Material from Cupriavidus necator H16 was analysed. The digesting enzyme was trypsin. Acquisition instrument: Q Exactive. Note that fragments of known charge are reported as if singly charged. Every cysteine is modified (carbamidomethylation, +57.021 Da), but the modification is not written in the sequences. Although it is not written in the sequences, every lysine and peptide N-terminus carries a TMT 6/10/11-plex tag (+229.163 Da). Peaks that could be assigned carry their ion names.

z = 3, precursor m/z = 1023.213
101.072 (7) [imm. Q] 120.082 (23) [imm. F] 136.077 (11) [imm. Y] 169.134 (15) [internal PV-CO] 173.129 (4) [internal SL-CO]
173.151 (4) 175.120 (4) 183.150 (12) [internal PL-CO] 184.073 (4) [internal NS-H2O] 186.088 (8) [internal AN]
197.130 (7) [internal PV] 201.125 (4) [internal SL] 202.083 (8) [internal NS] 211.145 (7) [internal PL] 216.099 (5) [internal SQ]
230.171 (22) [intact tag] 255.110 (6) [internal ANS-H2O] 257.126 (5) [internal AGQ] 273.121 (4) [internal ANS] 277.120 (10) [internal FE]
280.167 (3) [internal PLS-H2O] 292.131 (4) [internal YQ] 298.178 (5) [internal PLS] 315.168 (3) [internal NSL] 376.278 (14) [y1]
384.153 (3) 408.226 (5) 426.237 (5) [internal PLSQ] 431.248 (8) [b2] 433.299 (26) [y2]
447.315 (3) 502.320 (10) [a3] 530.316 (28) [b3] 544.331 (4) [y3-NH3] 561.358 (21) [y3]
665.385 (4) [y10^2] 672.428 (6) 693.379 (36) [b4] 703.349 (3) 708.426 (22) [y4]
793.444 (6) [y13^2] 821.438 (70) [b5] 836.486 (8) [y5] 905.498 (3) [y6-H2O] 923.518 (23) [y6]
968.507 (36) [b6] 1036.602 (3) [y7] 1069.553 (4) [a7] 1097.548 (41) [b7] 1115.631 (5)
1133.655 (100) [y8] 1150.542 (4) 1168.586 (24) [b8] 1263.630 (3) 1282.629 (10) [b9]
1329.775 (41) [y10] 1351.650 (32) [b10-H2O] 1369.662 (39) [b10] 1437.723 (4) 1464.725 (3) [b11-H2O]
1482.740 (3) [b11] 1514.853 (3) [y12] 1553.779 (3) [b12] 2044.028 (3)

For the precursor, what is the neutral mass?
Using (m/z − 1.00728) × 3, the mass is 3066.617 Da.

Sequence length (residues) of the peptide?
It contains 24 residues.

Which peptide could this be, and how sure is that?
SNVYQFEANSLAGQPVPLSQFQGK, 99%